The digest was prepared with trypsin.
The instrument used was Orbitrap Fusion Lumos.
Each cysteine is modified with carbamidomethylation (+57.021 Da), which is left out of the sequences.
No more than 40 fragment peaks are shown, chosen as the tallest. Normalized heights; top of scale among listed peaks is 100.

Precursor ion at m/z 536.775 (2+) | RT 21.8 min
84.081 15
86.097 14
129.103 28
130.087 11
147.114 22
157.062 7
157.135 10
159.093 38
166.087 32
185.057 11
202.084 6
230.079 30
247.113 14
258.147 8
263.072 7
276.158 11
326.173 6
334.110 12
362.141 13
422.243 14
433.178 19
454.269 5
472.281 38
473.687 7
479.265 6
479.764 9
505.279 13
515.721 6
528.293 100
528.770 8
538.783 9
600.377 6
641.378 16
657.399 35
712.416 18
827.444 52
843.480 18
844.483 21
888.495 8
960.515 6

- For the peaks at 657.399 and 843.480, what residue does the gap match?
  The interval measures 186.081 and matches tryptophan (W), residue mass 186.079.

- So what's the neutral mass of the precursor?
  Taking the proton mass 1.00728 off the m/z and then multiplying by 2 gives 1071.535 Da.

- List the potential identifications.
  DNWGKPVEK - 99%

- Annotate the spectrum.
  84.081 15 imm(K-NH3)
86.097 14 n/a
129.103 28 y1-H2O
130.087 11 y1-NH3
147.114 22 y1
157.062 7 n/a
157.135 10 n/a
159.093 38 imm(W)
166.087 32 n/a
185.057 11 n/a
202.084 6 a2
230.079 30 b2
247.113 14 n/a
258.147 8 y2-H2O
263.072 7 n/a
276.158 11 y2
326.173 6 internal PVE
334.110 12 n/a
362.141 13 n/a
422.243 14 y7++
433.178 19 n/a
454.269 5 y4-H2O
472.281 38 y4
473.687 7 n/a
479.265 6 y8++
479.764 9 n/a
505.279 13 n/a
515.721 6 n/a
528.293 100 n/a
528.770 8 n/a
538.783 9 n/a
600.377 6 y5
641.378 16 n/a
657.399 35 y6
712.416 18 n/a
827.444 52 n/a
843.480 18 y7
844.483 21 n/a
888.495 8 n/a
960.515 6 n/a
Probably mixed in: VM[Oxidation]DAIPQQR (2+, m/z 537.27): b2 247.113, b3 362.141, b4 433.178, y4 528.293, y5 641.378, y6 712.416, y7 827.444